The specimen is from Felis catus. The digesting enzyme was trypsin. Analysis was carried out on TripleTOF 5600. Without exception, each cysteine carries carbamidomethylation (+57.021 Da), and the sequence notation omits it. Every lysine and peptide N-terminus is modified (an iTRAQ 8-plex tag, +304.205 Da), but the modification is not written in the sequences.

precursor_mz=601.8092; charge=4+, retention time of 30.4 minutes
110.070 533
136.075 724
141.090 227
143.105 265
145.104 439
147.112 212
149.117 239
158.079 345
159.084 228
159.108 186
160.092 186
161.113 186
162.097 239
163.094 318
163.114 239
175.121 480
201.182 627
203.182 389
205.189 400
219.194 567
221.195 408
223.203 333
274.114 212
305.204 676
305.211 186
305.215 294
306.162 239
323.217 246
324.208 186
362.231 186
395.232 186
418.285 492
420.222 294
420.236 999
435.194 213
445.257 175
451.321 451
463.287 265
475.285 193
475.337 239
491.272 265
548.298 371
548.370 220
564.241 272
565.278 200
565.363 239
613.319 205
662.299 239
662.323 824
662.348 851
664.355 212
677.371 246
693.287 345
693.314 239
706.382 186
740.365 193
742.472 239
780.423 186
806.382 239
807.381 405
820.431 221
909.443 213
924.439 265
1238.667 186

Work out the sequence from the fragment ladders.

Neutral mass 2403.208 Da (precursor m/z 601.8092, 4+).

y series, read from the C-terminus, beginning at water plus a proton (19.018):
y1 175.121: +156.103 = R
y2 306.162: +131.041 = M
y3 435.194: +129.032 = E
y4 564.241: +129.047 = E
y5 693.287: +129.046 = E
y6 806.382: +113.095 = L/I
y7 1238.667: +432.285 = K(+304.21)
Mass difference, last y ion to MH+: 1165.55 = an unresolved gap

b-ion ladder, read starting at the N-terminus, from a single proton (1.007):
b1 420.236: +419.229 = D with the terminal +304.21
b2 491.272: +71.036 = A
b3 548.298: +57.026 = G
b4 662.348: +114.050 = N
b6 924.439: +262.091 = tentatively D + F, or M + M, order unknown

b 924.439 plus y 1238.667 differs from the neutral mass plus two protons by 242.12 = tentatively E + L/I, or N + Q, order unknown

Result: DAGN(262.091 Da)(242.12 Da)KLEEEMR, incomplete where a mass is shown. Leu and Ile weigh the same, so both are written L.

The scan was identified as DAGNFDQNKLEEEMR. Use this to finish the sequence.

262.091: FD, 262.095 by calculation
242.12: QN, 242.102 by calculation
Its calculated mass is 2403.195 Da, and the precursor gives 2403.208.

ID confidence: 0.99
Identified fragments:
- 175.121: y1
- 274.114: y4-NH3^2
- 305.211: cleaved tag
- 306.162: y2
- 420.236: b1
- 435.194: y3
- 463.287: a2
- 491.272: b2
- 548.298: b3
- 564.241: y4
- 662.323: y14^3
- 662.348: b4
- 693.287: y5
- 806.382: y6
- 924.439: b6
- 1238.667: y7